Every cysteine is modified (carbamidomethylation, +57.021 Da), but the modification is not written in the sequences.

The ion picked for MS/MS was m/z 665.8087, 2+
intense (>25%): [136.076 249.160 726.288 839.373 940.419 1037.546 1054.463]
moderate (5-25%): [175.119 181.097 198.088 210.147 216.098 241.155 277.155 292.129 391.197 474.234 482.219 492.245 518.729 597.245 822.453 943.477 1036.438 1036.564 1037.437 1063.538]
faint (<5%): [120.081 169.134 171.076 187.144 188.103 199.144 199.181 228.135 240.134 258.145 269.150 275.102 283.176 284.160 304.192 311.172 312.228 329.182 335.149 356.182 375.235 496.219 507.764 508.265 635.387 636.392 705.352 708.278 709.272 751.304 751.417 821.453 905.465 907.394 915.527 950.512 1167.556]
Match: YINTIEDFCR [secure]
Modified residues: only the fixed ones; Formula: C58H87N15O19S; Mass error: +0.4 ppm; Bond coverage: 9 of 9; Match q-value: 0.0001; Protein match: Slr0727 protein (slr0727, P72671); Observed mass: 1329.603 Da
Fragment annotation: 175.119: y1, 335.149: y2, 482.219: y3, 597.245: y4, 726.288: y5, 839.373: y6, 940.419: y7, 1054.463: y8, 1167.556: y9, 277.155: b2, 391.197: b3, 492.245: b4, 708.278: y5-H2O, 1037.437: y8-NH3, 518.729: y8-H2O++, 474.234: b4-H2O, 249.160: a2, 188.103: int. NT-CO, 198.088: int. NT-H2O, 216.098: int. NT, 228.135: int. IN, 311.172: int. INT-H2O, 329.182: int. INT, 120.081: immonium F, 136.076: immonium Y

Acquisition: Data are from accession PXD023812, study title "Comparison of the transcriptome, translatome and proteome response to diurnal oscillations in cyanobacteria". The sample material stems from Synechocystis sp. PCC 6803 substr. GT-I. Experimental condition: strain: PCC 6803 substrain GT-I; material: cells; medium: BG-11; setting: turbidostat photobioreactor, artificial day-night light regime, 7% CO2. Enzyme: trypsin. MS instrument: Q Exactive HF | fragmentation: HCD.